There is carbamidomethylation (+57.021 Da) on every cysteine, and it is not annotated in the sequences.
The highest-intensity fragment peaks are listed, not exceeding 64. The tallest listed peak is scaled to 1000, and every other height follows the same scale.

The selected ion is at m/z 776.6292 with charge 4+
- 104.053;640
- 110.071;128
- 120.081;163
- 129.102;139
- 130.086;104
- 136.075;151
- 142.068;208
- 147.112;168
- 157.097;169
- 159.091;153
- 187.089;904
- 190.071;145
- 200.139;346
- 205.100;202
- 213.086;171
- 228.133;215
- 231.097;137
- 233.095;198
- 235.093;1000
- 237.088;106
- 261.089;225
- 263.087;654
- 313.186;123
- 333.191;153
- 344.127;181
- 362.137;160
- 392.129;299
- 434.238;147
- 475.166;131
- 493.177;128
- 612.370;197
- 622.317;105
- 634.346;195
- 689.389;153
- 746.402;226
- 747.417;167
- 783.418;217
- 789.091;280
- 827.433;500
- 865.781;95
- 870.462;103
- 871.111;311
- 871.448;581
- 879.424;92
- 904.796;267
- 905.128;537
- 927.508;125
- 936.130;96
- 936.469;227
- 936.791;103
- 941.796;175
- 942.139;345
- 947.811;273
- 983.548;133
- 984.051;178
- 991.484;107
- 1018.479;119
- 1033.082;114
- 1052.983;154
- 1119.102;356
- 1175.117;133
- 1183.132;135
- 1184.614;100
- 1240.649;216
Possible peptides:
* MMETMDQGDVIIRPSSKGENHLTVTWK	0.99
Elemental formula: C132H215N37O43S3 | Precursor mass error: -1.9 ppm | Explained intensity: 65% | Cleavages seen: 14 of 26 | Protein: Transcription elongation factor SPT6 (SUPT6H, Q7KZ85) | Residues whose order the peaks leave open: G8-D9, R13-K17, G18-V24
Annotated peaks:
- 104.053: imm. M
- 110.071: imm. H
- 129.102: y(1)-H2O
- 130.086: y(1)-NH3
- 147.112: y(1)
- 159.091: imm. W
- 205.100: int(TM-CO)
- 213.086: int(ET-H2O)
- 231.097: int(ET)
- 233.095: int(TM)
- 235.093: a(2)
- 261.089: int(ME)
- 263.087: b(2)
- 333.191: y(2)
- 344.127: int(MET-H2O)
- 362.137: int(MET)
- 392.129: b(3)
- 434.238: y(3)
- 475.166: b(4)-H2O
- 493.177: b(4)
- 746.402: y(20)^3
- 789.091: y(21)^3
- 827.433: y(22)^3
- 870.462: y(15)^2
- 871.111: y(23)^3
- 871.448: y(23)^3 iso1
- 904.796: y(24)^3
- 905.128: y(24)^3 iso1
- 947.811: y(25)^3
- 983.548: y(17)^2
- 984.051: y(17)^2 iso1
- 991.484: y(26)^3
- 1033.082: y(18)^2
- 1119.102: y(20)^2
- 1183.132: y(21)^2
- 1184.614: y(10)
- 1240.649: y(22)^2

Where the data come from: Sample from Homo sapiens. Conditions of this sample: extract: whole proteome; method: triplex SILAC (light/medium/heavy), basic reversed-phase fractionation, Q Exactive; silac mix: light lenalidomide 1 uM, medium lenalidomide 10 uM, heavy DMSO; fraction: 12. Proteolytic enzyme: trypsin. MS/MS fragmentation: HCD.